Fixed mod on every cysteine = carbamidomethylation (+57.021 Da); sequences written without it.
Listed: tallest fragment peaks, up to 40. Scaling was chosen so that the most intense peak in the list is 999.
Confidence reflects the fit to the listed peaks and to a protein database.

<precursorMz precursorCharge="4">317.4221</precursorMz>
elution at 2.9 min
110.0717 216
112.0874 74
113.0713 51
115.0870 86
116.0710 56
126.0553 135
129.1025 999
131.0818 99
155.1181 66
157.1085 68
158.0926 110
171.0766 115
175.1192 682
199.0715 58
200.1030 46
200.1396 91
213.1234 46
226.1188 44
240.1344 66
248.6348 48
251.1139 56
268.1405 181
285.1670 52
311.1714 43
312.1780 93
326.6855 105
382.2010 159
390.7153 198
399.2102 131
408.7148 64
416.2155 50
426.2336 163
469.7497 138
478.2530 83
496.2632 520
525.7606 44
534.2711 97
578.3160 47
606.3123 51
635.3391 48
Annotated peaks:
ion	m/z
y1 +R	175.1192
y2 +H	312.1780
y3 +S	399.2102
y4 +P	496.2632
y4^2+	248.6348
y5^2+ +R	326.6855
y6^2+ +Q	390.7153
y7^2+ +A	426.2336
y8^2+ +S	469.7497
y9^2+ +E	534.2711
b2 +AK	200.1396
b4 +ES	416.2155
b9^2+	478.2530
y1-H2O	157.1085
y1-NH3	158.0926
y5-NH3	635.3391
y6-NH3^2+	382.2010
y9-NH3^2+	525.7606
b3-H2O	311.1714
internal-AQ	200.1030
internal-QR	285.1670
immonium H	110.0717
immonium R-NH3	112.0874
Candidate: AKESAQRPSHR (high, 99%)
Error: +0.3 ppm | Backbone bonds with an ion: 9 of 10 | Protein: Carboxylesterase 1D (Ces1d, Q8VCT4) | Protein's organism: Mus musculus | Order taken from the database: A1-K2

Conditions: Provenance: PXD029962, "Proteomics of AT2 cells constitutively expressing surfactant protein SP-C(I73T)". The specimen is from Mus musculus. Sample conditions: strain: C57BL/6J; material: isolated lung alveolar type 2 cells; genotype: Sftpc I73T knock-in with Emc3 deletion in AT2 cells (I73T/CreERT;Emc3 flox/flox). Enzyme: trypsin. Peptides were fragmented with HCD and the spectra were recorded on Q Exactive HF.